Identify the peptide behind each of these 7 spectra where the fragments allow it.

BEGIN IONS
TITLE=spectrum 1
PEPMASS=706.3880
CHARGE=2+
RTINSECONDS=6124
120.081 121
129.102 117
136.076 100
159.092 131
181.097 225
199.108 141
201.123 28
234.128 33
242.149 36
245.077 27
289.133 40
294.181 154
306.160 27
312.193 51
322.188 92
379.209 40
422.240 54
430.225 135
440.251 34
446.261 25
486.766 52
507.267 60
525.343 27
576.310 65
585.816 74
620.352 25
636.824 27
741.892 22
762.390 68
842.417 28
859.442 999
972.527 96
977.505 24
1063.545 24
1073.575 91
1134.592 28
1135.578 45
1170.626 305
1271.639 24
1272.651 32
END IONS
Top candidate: AGIPTLPWSGSGLR
Confidence: very likely
Fragment matches: y6 = 576.310 | y7 +W = 762.390 | y8 +P = 859.442 | y8^2 = 430.225 | y9 +L = 972.527 | y9^2 = 486.766 | y10 +T = 1073.575 | y11 +P = 1170.626 | y11^2 = 585.816 | b3 +AGI = 242.149 | b5 +PT = 440.251 | y8-NH3 = 842.417 | b5-H2O = 422.240 | int. PT-H2O = 181.097 | int. PT = 199.108 | int. IPT-H2O = 294.181 | int. IPT = 312.193 | imm W = 159.092

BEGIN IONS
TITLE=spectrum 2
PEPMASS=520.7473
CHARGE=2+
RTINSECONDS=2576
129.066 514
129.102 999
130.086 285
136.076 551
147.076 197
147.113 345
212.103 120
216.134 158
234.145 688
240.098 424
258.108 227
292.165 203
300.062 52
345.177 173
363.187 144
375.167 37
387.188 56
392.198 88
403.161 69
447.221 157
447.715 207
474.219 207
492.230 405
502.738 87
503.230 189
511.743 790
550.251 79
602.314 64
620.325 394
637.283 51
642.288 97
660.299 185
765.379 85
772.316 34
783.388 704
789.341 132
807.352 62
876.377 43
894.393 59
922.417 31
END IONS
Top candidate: EQYKEESK
Confidence: near certain
Fragment matches: y1 +K = 147.113 | y2 +S = 234.145 | y3 +E = 363.187 | y4 +E = 492.230 | y5 +K = 620.325 | y6 +Y = 783.388 | y6^2 = 392.198 | b2 +EQ = 258.108 | b6 = 807.352 | y1-H2O = 129.102 | y1-NH3 = 130.086 | y2-H2O = 216.134 | y3-H2O = 345.177 | y4-H2O = 474.219 | y5-H2O = 602.314 | y6-H2O = 765.379 | y7-H2O^2 = 447.221 | y7-NH3^2 = 447.715 | b2-H2O = 240.098 | b3-H2O = 403.161 | b5-H2O = 660.299 | b6-H2O = 789.341 | b7-H2O = 876.377 | prec-H2O^2 = 511.743 | int. YK = 292.165 | int. KEE = 387.188 | int. YKEE = 550.251 | imm Y = 136.076

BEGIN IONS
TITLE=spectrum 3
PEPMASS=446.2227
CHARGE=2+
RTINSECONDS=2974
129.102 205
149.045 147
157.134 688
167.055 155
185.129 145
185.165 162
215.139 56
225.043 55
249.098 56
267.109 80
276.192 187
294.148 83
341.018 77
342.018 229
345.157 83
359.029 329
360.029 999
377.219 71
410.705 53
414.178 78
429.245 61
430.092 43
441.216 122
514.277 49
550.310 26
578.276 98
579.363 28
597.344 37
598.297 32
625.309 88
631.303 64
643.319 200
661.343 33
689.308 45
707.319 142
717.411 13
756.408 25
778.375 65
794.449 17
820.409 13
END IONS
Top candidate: AIEHFM[+15.9949]K
Confidence: near certain
Fragment matches: y2 +M[+15.9949]K = 294.148 | y3 +F = 441.216 | y4 +H = 578.276 | y5 +E = 707.319 | y6 +I = 820.409 | y6^2 = 410.705 | b2 +AI = 185.129 | b5 +EHF = 598.297 | y1-H2O = 129.102 | y3-CH4SO = 377.219 | y4-CH4SO = 514.277 | y5-CH4SO = 643.319 | y5-H2O = 689.308 | y5-H2O^2 = 345.157 | y6-CH4SO = 756.408 | a2 = 157.134 | int. EHF = 414.178

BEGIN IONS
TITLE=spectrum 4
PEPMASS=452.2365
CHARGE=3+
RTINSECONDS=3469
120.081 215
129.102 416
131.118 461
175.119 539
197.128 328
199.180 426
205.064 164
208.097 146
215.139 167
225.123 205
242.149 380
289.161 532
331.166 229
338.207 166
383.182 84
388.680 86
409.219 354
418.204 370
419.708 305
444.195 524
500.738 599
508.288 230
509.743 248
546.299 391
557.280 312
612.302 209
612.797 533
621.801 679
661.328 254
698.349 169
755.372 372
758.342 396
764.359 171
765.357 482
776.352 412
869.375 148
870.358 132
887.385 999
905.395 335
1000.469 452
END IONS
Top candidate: unassigned

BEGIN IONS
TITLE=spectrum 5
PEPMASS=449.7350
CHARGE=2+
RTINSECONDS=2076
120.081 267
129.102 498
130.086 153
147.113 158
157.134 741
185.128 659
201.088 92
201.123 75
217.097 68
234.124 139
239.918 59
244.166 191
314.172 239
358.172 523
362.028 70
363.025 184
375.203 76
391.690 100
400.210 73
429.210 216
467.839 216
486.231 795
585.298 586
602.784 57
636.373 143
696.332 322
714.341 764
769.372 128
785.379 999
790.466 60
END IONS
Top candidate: IAEVGAGGN[-17.0265]K
Confidence: likely
Fragment matches: y1 +K = 147.113 | y4 +GGN[-17.0265] = 358.172 | y5 +A = 429.210 | y6 +G = 486.231 | y7 +V = 585.298 | y8 +E = 714.341 | y9 +A = 785.379 | b2 +IA = 185.128 | b3 +E = 314.172 | y1-H2O = 129.102 | y1-NH3 = 130.086 | y8-H2O = 696.332 | a2 = 157.134 | int. AE = 201.088

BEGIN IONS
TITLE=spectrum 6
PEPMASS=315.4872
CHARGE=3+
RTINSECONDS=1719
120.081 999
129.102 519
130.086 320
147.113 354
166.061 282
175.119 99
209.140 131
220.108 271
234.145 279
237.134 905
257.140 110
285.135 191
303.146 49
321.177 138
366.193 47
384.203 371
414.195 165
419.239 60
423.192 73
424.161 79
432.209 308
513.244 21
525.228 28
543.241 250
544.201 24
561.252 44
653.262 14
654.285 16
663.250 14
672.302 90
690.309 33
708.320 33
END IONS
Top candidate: VHFEE[-18.0106]SSK
Confidence: very likely
Fragment matches: y1 +K = 147.113 | y2 +S = 234.145 | y3 +S = 321.177 | y4 +E[-18.0106] = 432.209 | y5 +E = 561.252 | y6 +F = 708.320 | y7^2 +H = 423.192 | b2 +VH = 237.134 | b3 +F = 384.203 | b4 +E = 513.244 | y1-H2O = 129.102 | y1-NH3 = 130.086 | y4-H2O = 414.195 | y5-H2O = 543.241 | y6-H2O = 690.309 | b3-H2O = 366.193 | a2 = 209.140 | int. HF-CO = 257.140 | int. HF = 285.135 | imm F = 120.081

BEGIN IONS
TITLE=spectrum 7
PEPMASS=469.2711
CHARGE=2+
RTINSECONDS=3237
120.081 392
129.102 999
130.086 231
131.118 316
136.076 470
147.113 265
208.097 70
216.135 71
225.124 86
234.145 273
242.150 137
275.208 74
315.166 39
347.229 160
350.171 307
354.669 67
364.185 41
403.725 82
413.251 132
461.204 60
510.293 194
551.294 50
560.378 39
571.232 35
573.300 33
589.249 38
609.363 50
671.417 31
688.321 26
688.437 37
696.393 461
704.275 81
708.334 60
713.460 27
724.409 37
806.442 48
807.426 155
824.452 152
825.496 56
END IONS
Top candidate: IQSVYISK
Confidence: near certain
Fragment matches: y1 +K = 147.113 | y2 +S = 234.145 | y3 +I = 347.229 | y4 +Y = 510.293 | y5 +V = 609.363 | y6 +S = 696.393 | y7 +Q = 824.452 | b2 +IQ = 242.150 | y1-H2O = 129.102 | y1-NH3 = 130.086 | y2-H2O = 216.135 | y7-H2O = 806.442 | y7-NH3 = 807.426 | y7-H2O^2 = 403.725 | b2-NH3 = 225.124 | b5-H2O = 573.300 | int. QSV = 315.166 | int. SVY = 350.171 | int. YIS = 364.185 | imm Y = 136.076

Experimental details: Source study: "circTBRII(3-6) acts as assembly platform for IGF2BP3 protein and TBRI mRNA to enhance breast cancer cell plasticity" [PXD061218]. Source organism: Homo sapiens. Conditions of this sample: strain: MDA-MB-231; material: cell lysate; extract: RNA pull-down with biotinylated antisense probe, on-bead tryptic digest. Cleaved with trypsin. Peptides were fragmented with HCD and the spectra were recorded on Orbitrap Exploris 480.